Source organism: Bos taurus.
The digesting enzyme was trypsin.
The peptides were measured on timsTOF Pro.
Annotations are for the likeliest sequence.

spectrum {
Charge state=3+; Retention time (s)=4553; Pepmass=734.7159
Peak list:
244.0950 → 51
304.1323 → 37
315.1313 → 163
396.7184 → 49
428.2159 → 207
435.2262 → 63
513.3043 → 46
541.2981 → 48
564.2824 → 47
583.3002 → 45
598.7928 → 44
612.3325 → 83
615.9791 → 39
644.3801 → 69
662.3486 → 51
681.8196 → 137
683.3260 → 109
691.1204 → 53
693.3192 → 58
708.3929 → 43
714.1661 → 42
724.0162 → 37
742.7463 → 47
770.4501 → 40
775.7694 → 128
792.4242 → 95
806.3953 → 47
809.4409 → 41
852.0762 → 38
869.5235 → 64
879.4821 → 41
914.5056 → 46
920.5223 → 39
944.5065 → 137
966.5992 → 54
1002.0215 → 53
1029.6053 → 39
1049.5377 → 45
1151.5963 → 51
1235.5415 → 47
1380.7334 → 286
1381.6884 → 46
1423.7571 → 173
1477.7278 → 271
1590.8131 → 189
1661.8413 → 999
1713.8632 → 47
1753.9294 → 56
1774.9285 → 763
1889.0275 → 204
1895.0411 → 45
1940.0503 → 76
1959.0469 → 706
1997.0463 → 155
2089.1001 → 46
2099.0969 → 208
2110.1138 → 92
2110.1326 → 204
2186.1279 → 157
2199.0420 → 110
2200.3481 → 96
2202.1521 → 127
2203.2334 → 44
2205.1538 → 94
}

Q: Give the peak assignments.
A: 1661.8413 -> y14, 1774.9285 -> y15, 1959.0469 -> y17, 1477.7278 -> y12, 428.2159 -> b4, 1590.8131 -> y13, 315.1313 -> b3, 944.5065 -> y16++, 612.3325 -> b6, 693.3192 -> y5, 966.5992 -> b9, 244.0950 -> b2, 541.2981 -> b5, 564.2824 -> y4, 806.3953 -> y6, 513.3043 -> a5, 1895.0411 -> y17-CH4SO, 708.3929 -> b7-NH3

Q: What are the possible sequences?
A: NEALIALLKEGEDLEELM[Oxidation]R (99%)

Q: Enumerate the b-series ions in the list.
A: b2, b3, b4, b5, b6 and b9.